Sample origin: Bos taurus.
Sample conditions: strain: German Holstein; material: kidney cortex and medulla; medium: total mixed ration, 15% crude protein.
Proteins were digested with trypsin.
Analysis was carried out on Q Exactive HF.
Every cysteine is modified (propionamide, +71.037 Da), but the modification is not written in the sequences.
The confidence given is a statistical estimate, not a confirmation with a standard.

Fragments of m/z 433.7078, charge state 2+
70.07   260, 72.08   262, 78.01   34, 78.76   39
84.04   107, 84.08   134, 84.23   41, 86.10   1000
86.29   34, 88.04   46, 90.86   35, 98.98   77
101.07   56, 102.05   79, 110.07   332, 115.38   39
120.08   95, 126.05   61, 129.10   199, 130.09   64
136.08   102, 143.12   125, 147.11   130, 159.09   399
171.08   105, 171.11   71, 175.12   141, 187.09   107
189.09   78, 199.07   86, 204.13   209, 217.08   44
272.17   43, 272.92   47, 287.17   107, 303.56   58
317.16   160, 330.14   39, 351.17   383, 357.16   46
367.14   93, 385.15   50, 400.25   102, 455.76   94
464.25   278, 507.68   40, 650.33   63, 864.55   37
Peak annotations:
147.11 → y1
204.13 → y2
351.17 → y3
464.25 → y4
650.33 → y5
217.08 → b2
129.10 → y1-H2O
130.09 → y1-NH3
287.17 → y3-CH4SO
400.25 → y4-CH4SO
317.16 → y5-NH3²⁺
199.07 → b2-H2O
385.15 → b3-H2O
102.05 → a1
189.09 → a2
84.04 → Imm-E-H2O
84.08 → Imm-K-NH3
86.10 → Imm-L/I
159.09 → Imm-W
Top hit: ESWLM[Oxidation]GK
Assignment confidence: 99%
Calculated mass: 865.4004 Da
Error: +0.8 ppm
Cleavages seen: 5 of 6
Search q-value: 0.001
Observed mass: 865.401 Da
Order not fixed by the main ion series: E1-S2